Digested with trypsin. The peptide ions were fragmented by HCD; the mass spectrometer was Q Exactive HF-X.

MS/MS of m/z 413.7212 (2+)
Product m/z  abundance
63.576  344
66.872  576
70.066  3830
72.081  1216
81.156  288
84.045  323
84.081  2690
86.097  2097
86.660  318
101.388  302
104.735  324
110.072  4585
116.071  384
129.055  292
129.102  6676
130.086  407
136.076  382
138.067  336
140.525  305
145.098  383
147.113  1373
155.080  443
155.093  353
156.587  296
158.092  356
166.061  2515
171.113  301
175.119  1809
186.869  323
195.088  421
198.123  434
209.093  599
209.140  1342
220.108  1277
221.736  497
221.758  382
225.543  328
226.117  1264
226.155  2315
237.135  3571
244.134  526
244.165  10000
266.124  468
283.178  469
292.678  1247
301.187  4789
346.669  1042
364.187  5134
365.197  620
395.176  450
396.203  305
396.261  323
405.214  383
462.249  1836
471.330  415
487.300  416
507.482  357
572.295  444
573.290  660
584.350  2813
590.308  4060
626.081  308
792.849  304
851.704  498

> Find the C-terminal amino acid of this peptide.
Residue: arginine (R).

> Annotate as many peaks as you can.
175.119 -> y1 +R, 462.249 -> y4 +GMV, 590.308 -> y5 +Q, 364.187 -> y6(2+) +H, 237.135 -> b2 +VH, 365.197 -> b3 +Q, 158.092 -> y1-NH3, 209.140 -> a2, 72.081 -> V immonium, 84.045 -> Q-NH3 immonium, 110.072 -> H immonium

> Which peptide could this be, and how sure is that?
VHQGMVR
Probability: 95%
Lower-ranked matches: none found

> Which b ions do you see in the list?
b2 and b3.

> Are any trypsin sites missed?
None were missed.

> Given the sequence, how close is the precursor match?
The theoretical m/z is 413.7212, which gives an error of -0.1 ppm.

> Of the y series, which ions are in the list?
y1, y4, y5 and y6.